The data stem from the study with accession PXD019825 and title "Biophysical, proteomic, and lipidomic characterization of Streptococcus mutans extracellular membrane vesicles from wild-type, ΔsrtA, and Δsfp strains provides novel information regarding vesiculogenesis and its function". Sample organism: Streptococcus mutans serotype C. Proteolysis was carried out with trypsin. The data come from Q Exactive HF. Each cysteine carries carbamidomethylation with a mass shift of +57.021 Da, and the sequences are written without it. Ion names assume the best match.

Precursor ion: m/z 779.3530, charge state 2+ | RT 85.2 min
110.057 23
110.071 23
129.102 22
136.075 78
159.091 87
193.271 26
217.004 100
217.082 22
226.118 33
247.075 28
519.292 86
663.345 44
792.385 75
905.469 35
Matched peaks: 519.292: y4, 663.345: y6 +GS, 792.385: y7 +E, 905.469: y8 +I, 247.075: b2 +MD, 129.102: y1-H2O, 226.118: internal-PQ, 136.075: imm. Y, 159.091: imm. W
ID: MDYGWIEGSPQFK
Estimated confidence: 0.90
Not ruled out: none
PTMs: none
Molecular formula: C72H100N16O21S
Explained intensity: 72%
Bond coverage: 5 of 12
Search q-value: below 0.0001
Protein match: Aminotransferase (IGS65_004045, A0AAX1K4P7)
Taxon: Streptococcus mutans
Precursor neutral mass: 1556.691 Da